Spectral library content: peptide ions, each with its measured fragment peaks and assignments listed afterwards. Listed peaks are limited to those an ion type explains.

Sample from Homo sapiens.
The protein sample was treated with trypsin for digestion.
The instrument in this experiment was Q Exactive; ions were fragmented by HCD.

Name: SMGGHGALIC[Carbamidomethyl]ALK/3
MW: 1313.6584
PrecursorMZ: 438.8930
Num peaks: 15
147.1128 604 y1
191.0847 999 a2
242.1495 206 int(GAL)
252.1090 451 int(GGH)
260.1967 378 y2
309.1298 259 int(GGHG)
331.2339 229 y3
345.1589 344 int(IC[Carbamidomethyl]A)
491.2642 636 y4
491.7768 242 y9²⁺
548.7977 136 y11²⁺
604.3484 230 y5
717.4380 149 y6
788.4662 135 y7
845.4907 575 y8
How sure: very strong

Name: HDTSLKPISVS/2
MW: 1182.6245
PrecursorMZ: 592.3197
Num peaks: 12
183.1486 914 int(PI-CO)
187.1075 158 y2-H2O
211.1442 195 int(PI)
253.0935 999 b2
298.1750 101 int(PIS)
354.1398 124 b3
423.1623 101 b4-H2O
441.1719 119 b4
502.2912 106 y5
536.2474 384 b5-H2O
554.2562 219 b5
682.3474 126 b6
How sure: very strong